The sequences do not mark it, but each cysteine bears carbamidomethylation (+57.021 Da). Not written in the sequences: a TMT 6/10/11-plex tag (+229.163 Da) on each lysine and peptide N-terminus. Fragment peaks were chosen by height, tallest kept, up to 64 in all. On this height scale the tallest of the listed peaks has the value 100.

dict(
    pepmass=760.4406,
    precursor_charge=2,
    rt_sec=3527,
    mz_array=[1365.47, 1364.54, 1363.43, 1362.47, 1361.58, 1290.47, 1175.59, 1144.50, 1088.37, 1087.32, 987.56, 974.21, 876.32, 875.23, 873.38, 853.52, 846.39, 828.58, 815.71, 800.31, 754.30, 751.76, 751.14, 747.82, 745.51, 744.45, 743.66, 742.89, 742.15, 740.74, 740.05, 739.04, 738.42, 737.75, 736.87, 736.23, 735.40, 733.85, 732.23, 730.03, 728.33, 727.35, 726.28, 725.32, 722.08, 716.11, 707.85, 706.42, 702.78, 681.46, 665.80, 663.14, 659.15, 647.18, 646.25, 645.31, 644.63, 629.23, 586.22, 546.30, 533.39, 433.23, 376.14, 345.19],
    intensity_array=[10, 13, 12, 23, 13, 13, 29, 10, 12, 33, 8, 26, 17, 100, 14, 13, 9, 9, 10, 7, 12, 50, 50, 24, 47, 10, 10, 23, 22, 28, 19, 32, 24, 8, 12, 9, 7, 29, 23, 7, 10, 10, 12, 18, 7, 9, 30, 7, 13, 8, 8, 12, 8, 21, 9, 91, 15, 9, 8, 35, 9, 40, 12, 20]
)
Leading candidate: DSTNLDVLGK
Match confidence: high
Lower-ranked matches: none in contention
Chemical formula: C60[13C]8H116N14[15N]2O22 | Monoisotopic mass: 1518.8659 Da | Error: +0.5 ppm | Bond coverage: 7 of 9 | From protein: Dual specificity protein phosphatase 7 (Dusp7, Q91Z46) | Residues: 262-271 | Measured neutral mass: 1518.867 Da | Order taken from the database: S2-T3, L5-D6
Peak identities: 376.14 = y_1 +K, 433.23 = y_2 +G, 546.30 = y_3 +L, 645.31 = y_4 +V, 873.38 = y_6 +LD, 987.56 = y_7 +N, 1175.59 = y_9 +ST, 345.19 = b_1 +D, 533.39 = b_3 +ST, 647.18 = b_4 +N, 875.23 = b_6 +LD, 974.21 = b_7 +V, 1087.32 = b_8 +L, 1144.50 = b_9 +G, 629.23 = b_4-H2O, 751.14 = prec-H2O^2, 646.25 = y_4+i, 876.32 = b_6+i

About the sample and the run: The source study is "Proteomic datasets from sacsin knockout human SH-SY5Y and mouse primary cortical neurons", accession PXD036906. Sample origin: Mus musculus. Proteolysis was carried out with trypsin. The method of fragmentation was CID. Fragments were measured at unit resolution, so match them within 0.5 m/z.